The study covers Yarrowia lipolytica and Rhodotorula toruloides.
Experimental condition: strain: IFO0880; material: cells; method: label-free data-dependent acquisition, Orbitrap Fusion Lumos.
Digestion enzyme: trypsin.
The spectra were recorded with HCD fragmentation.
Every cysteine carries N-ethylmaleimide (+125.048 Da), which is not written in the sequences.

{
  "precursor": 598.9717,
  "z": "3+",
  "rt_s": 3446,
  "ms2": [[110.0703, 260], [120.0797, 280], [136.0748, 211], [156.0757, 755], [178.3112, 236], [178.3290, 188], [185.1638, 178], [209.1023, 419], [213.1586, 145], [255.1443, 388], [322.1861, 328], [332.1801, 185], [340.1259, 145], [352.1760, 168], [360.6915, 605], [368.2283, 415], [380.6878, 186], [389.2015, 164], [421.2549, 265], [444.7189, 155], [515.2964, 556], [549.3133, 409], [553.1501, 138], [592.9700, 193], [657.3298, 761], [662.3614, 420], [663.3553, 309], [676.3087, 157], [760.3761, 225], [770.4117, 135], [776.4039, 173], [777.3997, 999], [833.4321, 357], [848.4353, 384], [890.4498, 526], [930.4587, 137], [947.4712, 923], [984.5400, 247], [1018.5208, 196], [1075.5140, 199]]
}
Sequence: AHIVQNGGAGGGNFFLVH, 0.99
Modifications: none; Chemical formula: C81H119N25O22; Error: -1.6 ppm; Backbone bonds with an ion: 16 of 17; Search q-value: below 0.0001; Specificity: one end was not made by the enzyme
Fragment assignments: 110.0703 -> H immonium | 120.0797 -> F immonium | 156.0757 -> y1 | 185.1638 -> int(IV-CO) | 209.1023 -> b2 | 213.1586 -> int(IV) | 255.1443 -> y2 | 322.1861 -> b3 | 332.1801 -> b6 2+ | 352.1760 -> b7-NH3 2+ | 360.6915 -> b7 2+ | 368.2283 -> y3 | 380.6878 -> b8-NH3 2+ | 389.2015 -> b8 2+ | 421.2549 -> b4 | 444.7189 -> b10-NH3 2+ | 515.2964 -> y4 | 549.3133 -> b5 | 592.9700 -> p-H2O 3+ | 662.3614 -> y5 | 663.3553 -> b6 | 760.3761 -> b8-NH3 | 776.4039 -> y6 | 777.3997 -> b8 | 833.4321 -> y7 | 848.4353 -> b9 | 890.4498 -> y8 | 947.4712 -> y9